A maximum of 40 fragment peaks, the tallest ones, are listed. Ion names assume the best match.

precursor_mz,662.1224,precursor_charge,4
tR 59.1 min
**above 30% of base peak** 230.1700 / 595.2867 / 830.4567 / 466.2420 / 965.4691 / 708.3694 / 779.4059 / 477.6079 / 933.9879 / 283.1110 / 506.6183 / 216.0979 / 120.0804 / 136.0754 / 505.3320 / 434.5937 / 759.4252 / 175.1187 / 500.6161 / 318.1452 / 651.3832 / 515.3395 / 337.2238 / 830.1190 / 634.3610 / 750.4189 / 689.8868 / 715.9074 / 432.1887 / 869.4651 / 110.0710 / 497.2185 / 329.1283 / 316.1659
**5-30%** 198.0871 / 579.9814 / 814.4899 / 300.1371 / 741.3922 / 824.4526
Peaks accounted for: 175.12 = y(1) +R, 689.89 = y(9)²⁺, 634.36 = b(7)²⁺, 824.45 = b(15)³⁺, 120.08 = imm. F, 136.08 = imm. Y, 230.17 = cleaved tag
Possible peptides: {"[+229.1629]-MTSFVK[+229.1629]DAQEQYNK[+229.1629]LR": "low, 60%", "another sequence or form": "low, 40%"}

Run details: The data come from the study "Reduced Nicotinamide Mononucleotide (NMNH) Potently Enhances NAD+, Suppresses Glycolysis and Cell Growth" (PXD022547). The sample was obtained from Homo sapiens. The sample: material: cultured cells. Proteins were proteolysed with trypsin. Instrument = Orbitrap Fusion Lumos; fragmentation = HCD.